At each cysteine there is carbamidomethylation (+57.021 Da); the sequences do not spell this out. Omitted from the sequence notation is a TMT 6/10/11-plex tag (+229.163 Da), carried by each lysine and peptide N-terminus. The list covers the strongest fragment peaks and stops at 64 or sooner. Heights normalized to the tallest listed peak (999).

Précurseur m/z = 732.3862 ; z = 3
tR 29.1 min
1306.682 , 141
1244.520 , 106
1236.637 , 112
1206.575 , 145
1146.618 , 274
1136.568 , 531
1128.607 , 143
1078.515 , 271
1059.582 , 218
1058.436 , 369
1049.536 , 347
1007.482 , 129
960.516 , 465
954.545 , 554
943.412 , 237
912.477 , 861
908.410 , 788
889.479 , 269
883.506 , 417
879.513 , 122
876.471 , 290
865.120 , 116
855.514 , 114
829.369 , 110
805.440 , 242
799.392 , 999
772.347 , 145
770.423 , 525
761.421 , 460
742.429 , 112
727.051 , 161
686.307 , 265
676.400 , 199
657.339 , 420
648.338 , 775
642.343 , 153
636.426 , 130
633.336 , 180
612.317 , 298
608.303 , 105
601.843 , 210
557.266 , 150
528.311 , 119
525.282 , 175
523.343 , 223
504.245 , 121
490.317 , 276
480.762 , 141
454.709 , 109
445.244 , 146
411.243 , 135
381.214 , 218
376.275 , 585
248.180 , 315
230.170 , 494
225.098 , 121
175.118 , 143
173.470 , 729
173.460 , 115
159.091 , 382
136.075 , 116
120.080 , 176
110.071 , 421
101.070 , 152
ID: STTEIQAVSHIIEEN[Ammonia-loss]GVR
Assignment confidence: 0.70
Competing matches: other (confidence 0.30)
Peak labels: 175.12 y1+; 557.27 y5+; 686.31 y6+; 799.39 y7+; 912.48 y8+; 1049.54 y9+; 1136.57 y10+; 1306.68 y12+; 648.34 b4+; 761.42 b5+; 889.48 b6+; 960.52 b7+; 1059.58 b8+; 1146.62 b9+; 642.34 b10++; 1128.61 b9-H2O+; 633.34 b10-H2O++; 101.07 immonium Q; 110.07 immonium H; 230.17 tag ion

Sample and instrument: Sample organism: Thermochaetoides thermophila. Recorded for this sample: strain: CGMCC 3.17990; material: mycelium; medium: CCM medium; time: 3 days growth; temperature: 30, 50 and 55 °C mixed in one TMT set; fraction: 6. The protease used was trypsin. Fragmentation by HCD; spectra measured on Q Exactive Plus.